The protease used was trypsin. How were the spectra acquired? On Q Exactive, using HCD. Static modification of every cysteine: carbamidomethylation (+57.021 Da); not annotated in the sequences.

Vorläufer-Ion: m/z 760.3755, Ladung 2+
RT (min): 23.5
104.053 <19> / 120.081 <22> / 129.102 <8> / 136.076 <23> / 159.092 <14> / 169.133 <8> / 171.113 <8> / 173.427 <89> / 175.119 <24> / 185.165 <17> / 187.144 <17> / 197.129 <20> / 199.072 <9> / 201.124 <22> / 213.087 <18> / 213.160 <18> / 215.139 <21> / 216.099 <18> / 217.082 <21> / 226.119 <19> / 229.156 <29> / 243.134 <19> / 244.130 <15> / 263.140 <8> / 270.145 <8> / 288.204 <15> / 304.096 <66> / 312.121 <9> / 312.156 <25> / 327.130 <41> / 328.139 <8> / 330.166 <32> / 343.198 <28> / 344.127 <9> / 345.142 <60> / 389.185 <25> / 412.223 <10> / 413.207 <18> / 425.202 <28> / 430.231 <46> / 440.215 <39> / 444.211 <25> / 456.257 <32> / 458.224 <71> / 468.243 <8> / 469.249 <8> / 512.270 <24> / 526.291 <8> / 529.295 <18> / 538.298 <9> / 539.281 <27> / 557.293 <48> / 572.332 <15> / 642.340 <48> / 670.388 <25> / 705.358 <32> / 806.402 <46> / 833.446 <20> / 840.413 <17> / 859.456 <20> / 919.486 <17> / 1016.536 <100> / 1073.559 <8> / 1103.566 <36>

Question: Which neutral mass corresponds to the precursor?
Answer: 1518.736 Da, found by subtracting 1.00728 from the m/z and multiplying the difference by 2.

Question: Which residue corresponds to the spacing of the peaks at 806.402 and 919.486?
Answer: The spacing comes out at 113.084. That corresponds to leucine or isoleucine (L/I), residue mass 113.084.

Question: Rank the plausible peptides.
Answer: MGDISPLTGSSGEIR
Confidence: very high
Other contenders: -

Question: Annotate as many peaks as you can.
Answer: y10 1016.54, b3 304.10, y8 806.40, y11 1103.57, y7 705.36, y4-18 456.26, y1 175.12, imm. M 104.05, y9 919.49, y2 288.20